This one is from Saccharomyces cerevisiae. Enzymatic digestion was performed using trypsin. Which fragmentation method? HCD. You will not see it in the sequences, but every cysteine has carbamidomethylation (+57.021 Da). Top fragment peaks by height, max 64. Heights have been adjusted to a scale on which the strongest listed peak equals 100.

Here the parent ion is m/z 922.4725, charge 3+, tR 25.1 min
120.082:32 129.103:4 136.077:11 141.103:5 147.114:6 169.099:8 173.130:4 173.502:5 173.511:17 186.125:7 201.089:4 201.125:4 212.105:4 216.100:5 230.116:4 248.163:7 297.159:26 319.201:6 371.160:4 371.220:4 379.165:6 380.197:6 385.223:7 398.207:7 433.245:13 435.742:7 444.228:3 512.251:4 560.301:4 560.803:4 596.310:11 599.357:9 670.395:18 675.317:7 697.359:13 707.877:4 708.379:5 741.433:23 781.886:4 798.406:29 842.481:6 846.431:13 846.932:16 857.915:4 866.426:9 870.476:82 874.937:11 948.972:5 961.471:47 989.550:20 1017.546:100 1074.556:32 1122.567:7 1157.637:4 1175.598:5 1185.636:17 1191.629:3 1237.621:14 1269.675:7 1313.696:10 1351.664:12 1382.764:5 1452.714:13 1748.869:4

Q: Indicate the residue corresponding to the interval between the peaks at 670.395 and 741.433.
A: Gap 71.038: alanine (A), residue mass 71.037.

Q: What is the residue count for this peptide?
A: Its length is 24 residues.

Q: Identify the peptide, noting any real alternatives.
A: RIDTLAAEFPAQTNYLYTTYNATK - firm

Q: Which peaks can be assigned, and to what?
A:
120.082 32 imm(F)
129.103 4 y1-H2O
136.077 11 imm(Y)
141.103 5 int. PA-CO
147.114 6 y1
169.099 8 int. PA
173.130 4 unknown
173.502 5 unknown
173.511 17 unknown
186.125 7 unknown
201.089 4 int. AE
201.125 4 unknown
212.105 4 int. QT-H2O
216.100 5 int. TN
230.116 4 int. QT
248.163 7 y2
297.159 26 int. PAQ
319.201 6 y3
371.160 4 unknown
371.220 4 b7++
379.165 6 int. TNY
380.197 6 unknown
385.223 7 b3
398.207 7 int. PAQT
433.245 13 y4
435.742 7 b8++
444.228 3 int. FPAQ
512.251 4 int. PAQTN
560.301 4 unknown
560.803 4 unknown
596.310 11 y5
599.357 9 b5
670.395 18 b6
675.317 7 int. PAQTNY
697.359 13 y6
707.877 4 b13++
708.379 5 b13++ isotope
741.433 23 b7
781.886 4 y13-H2O++
798.406 29 y7
842.481 6 a8
846.431 13 b15++
846.932 16 b15++ isotope
857.915 4 unknown
866.426 9 y15-NH3++
870.476 82 b8
874.937 11 y15++
948.972 5 unknown
961.471 47 y8
989.550 20 a9
1017.546 100 b9
1074.556 32 y9
1122.567 7 unknown
1157.637 4 a11
1175.598 5 unknown
1185.636 17 b11
1191.629 3 unknown
1237.621 14 y10
1269.675 7 unknown
1313.696 10 b12
1351.664 12 y11
1382.764 5 unknown
1452.714 13 y12
1748.869 4 y15

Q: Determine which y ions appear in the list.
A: y1, y2, y3, y4, y5, y6, y7, y8, y9, y10, y11, y12 and y15.